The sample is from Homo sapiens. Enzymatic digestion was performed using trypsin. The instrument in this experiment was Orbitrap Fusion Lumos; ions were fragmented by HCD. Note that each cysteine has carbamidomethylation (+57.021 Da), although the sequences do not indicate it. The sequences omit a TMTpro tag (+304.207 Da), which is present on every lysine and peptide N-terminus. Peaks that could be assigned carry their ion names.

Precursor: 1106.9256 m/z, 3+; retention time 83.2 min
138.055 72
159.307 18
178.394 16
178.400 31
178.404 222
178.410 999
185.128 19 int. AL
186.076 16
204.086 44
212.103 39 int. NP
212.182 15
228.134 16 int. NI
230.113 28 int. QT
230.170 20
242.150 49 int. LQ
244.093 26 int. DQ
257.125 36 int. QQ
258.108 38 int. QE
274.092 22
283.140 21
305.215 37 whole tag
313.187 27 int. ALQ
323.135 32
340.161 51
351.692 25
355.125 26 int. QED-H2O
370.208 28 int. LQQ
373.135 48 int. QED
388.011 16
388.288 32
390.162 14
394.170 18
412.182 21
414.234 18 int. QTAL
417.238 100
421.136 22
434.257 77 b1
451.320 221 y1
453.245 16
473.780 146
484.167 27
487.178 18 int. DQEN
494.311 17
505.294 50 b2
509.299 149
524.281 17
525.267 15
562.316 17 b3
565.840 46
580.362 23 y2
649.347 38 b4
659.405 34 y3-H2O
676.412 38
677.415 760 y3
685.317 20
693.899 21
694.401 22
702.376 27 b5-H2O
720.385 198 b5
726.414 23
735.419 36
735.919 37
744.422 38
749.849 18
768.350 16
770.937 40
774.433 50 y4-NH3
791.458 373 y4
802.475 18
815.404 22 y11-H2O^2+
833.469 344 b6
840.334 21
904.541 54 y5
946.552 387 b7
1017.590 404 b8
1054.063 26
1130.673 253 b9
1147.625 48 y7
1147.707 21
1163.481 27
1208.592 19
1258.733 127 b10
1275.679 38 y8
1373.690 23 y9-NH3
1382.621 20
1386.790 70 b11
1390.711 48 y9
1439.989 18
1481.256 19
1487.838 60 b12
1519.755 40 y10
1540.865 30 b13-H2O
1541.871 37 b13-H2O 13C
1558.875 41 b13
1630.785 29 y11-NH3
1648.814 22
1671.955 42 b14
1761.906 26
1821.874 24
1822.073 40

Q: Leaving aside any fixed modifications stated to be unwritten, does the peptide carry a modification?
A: Negative.

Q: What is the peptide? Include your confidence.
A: EAGSALLALQQTALQEDQENINPEK (confidence 99%)

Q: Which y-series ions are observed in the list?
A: y1, y2, y3, y4, y5, y7, y8, y9 and y10.

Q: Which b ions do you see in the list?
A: b1, b2, b3, b4, b5, b6, b7, b8, b9, b10, b11, b12, b13 and b14.

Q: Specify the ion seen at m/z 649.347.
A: m/z 649.347 is identified as b4, representing the first 4 residues (EAGS), charge 1+.

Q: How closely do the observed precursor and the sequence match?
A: Referenced to the computed m/z of 1106.9273, the error is -1.5 ppm.